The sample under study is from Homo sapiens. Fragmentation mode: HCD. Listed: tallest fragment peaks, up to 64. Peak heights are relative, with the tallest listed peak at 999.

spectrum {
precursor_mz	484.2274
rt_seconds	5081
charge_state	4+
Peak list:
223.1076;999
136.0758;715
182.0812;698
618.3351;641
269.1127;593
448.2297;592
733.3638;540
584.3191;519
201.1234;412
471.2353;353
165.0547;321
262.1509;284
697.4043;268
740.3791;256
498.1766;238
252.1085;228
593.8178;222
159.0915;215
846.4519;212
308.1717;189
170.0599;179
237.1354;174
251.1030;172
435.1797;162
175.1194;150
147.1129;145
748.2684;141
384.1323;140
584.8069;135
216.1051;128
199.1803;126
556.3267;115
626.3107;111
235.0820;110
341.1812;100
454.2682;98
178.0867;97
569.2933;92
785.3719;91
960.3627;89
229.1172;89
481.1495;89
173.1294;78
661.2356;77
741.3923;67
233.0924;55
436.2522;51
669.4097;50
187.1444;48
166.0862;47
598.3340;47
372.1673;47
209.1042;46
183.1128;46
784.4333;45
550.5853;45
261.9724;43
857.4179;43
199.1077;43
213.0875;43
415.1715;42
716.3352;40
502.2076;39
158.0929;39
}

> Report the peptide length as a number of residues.
Peptide length = 16 residues.

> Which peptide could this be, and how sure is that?
SYNHMDPDKLN(+0.98)GLWSR (prob. 99%)

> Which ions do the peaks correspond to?
y1 +R 175.12
y2 +S 262.15
y3 +W 448.23
y5 +GL 618.34
y6 +N(+0.98) 733.36
y7 +L 846.45
y10(2+) +PDK 593.82
y13(2+) +HMD 785.37
b2 +SY 251.10
b4 +NH 502.21
b6 +MD 748.27
b8 +PD 960.36
y1-17 158.09
y3-17(2+) 216.11
y6-17 716.34
y10-18(2+) 584.81
b2-18 233.09
a2 223.11
int. LN(+0.98)-28 201.12
int. DP 213.09
int. LN(+0.98) 229.12
int. NH 252.11
int. PDK 341.18
int. HMD 384.13
int. YNH 415.17
int. PDKL 454.27
int. NHMD 498.18
int. PDKLN(+0.98) 569.29
int. PDKLN(+0.98)G 626.31
Imm-Y 136.08
Imm-W 159.09

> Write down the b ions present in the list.
b2, b4, b6 and b8.

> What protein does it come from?
Torsin-1A-interacting protein 1 (TOR1AIP1, Q5JTV8), residues 548 to 563.

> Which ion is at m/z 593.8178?
Ion y10(2+) is the peak at m/z 593.8178: the last 10 residues (PDKLNGLWSR), charge 2+.

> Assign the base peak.
What appears at m/z 223.1076 is a2, namely the first 2 residues (SY), charge 1+, minus CO.